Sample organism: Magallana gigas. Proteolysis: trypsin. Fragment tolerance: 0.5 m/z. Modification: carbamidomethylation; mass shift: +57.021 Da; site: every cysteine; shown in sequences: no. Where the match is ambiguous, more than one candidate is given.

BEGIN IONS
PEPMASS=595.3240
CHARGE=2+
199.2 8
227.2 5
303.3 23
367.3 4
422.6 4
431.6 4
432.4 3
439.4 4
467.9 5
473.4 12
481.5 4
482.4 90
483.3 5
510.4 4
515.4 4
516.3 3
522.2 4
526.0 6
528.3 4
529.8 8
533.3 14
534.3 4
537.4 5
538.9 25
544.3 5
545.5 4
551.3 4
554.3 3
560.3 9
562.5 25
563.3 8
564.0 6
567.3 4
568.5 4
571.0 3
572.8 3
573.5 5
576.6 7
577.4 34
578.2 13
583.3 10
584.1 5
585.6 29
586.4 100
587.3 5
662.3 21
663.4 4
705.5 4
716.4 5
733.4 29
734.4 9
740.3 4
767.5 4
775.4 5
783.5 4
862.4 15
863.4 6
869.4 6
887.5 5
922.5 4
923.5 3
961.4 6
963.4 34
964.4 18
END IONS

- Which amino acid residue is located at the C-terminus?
  The residue is arginine (R).

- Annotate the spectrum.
  303.3 [y2], 533.3 [y4], 662.3 [y5], 733.4 [y6], 862.4 [y7], 963.4 [y8], 482.4 [y8++], 538.9 [y9++], 227.2 [b2], 528.3 [b5], 887.5 [b8], 716.4 [y6-NH3], 473.4 [y8-H2O++], 740.3 [b7-H2O], 869.4 [b8-H2O], 199.2 [a2], 586.4 [prec-H2O++], 534.3 [y4 isotope], 663.4 [y5 isotope], 734.4 [y6 isotope], 863.4 [y7 isotope], 964.4 [y8 isotope]

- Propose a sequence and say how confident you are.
  1. LLTEAETEKR 99%

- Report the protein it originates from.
  Catenin beta (CGI_10013025, K1QWZ8), residues 1050 to 1059; number of other genes with the same peptide: 2.

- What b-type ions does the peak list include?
  b2, b5 and b8.

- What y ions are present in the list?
  y2, y4, y5, y6, y7, y8 and y9.